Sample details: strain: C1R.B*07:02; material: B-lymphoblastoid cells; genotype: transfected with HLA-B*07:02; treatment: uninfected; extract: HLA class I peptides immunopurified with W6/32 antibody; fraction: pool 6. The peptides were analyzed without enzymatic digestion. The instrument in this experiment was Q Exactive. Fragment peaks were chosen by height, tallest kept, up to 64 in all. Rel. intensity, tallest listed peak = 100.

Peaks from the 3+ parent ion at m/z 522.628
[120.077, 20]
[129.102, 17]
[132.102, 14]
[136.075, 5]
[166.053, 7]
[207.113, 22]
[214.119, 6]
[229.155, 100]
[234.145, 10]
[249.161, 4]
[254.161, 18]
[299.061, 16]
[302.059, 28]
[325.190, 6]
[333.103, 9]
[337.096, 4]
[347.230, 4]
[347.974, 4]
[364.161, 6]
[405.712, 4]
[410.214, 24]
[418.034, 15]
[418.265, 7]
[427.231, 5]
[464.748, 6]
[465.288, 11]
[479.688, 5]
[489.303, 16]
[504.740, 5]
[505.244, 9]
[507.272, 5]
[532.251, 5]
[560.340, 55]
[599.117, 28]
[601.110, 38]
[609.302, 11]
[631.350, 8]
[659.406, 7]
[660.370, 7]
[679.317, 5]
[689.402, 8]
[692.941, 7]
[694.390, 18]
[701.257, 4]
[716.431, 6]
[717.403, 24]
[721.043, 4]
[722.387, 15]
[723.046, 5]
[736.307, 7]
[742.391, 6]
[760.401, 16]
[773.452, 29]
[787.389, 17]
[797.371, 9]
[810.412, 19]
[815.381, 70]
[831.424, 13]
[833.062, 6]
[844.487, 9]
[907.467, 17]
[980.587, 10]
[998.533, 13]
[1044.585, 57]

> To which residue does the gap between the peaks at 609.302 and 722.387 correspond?
The observed gap, 113.085, agrees with the residue mass of leucine or isoleucine (L/I), 113.084.

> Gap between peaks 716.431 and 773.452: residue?
The residue mass of glycine (G) is 57.021, which matches the gap of 57.021.

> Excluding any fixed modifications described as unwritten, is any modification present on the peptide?
No reportable modification.

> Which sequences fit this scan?
FAKDFLAGGVAAAISK (high)

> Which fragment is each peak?
129.102 = y1-H2O | 234.145 = y2 | 347.230 = y3 | 418.265 = y4 | 489.303 = y5 | 560.340 = y6 | 609.302 = b5 | 659.406 = y7 | 694.390 = a6 | 716.431 = y8 | 722.387 = b6 | 773.452 = y9 | 844.487 = y10 | 907.467 = b9

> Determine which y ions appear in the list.
y2, y3, y4, y5, y6, y7, y8, y9 and y10.

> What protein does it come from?
ADP/ATP translocase 2 (SLC25A5, P05141), residues 8 to 23.

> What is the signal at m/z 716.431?
The peak at m/z 716.431 is the ion y8, which here means the last 8 residues (GVAAAISK), charge 1+.

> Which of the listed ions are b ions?
b5, b6 and b9.